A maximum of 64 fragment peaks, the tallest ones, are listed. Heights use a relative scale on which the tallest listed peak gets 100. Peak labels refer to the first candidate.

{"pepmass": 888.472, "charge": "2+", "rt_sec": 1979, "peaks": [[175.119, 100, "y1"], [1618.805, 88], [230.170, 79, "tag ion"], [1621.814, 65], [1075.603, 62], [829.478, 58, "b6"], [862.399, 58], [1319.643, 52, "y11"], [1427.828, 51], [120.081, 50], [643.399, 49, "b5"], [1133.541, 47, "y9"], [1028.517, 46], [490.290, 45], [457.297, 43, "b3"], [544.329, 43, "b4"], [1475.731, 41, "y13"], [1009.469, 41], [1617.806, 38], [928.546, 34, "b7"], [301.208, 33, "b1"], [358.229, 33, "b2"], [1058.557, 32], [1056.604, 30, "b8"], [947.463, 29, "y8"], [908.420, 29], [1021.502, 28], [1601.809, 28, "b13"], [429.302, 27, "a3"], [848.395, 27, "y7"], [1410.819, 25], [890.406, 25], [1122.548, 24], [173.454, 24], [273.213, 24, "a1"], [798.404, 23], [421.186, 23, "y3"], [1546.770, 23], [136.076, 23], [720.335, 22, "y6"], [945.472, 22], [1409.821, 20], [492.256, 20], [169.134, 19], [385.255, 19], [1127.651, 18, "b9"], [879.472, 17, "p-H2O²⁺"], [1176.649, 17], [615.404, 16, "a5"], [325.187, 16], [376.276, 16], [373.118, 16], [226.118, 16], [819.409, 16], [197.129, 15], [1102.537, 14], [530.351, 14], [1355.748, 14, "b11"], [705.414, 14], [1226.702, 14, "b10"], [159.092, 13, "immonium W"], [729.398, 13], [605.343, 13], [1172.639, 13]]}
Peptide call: [+229.1629]-AGVSVWVQAVEMDR
Match confidence: almost certain
Runners-up: -
Formula: C75[13C]4H127N20[15N]O23S | Calculated monoisotopic mass: 1774.9239 Da | Share of listed intensity explained: 46% | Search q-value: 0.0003 | Protein match: START domain-containing protein 10 (STARD10, Q9Y365) | Taxon: Homo sapiens | Precursor neutral mass: 1774.929 Da | Residues the ladder does not order: M12-D13

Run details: Species sampled: Homo sapiens. Recorded for this sample: material: sperm from semen; clinical group: normal. Digestion: trypsin. Recorded with HCD fragmentation (instrument: Orbitrap Fusion).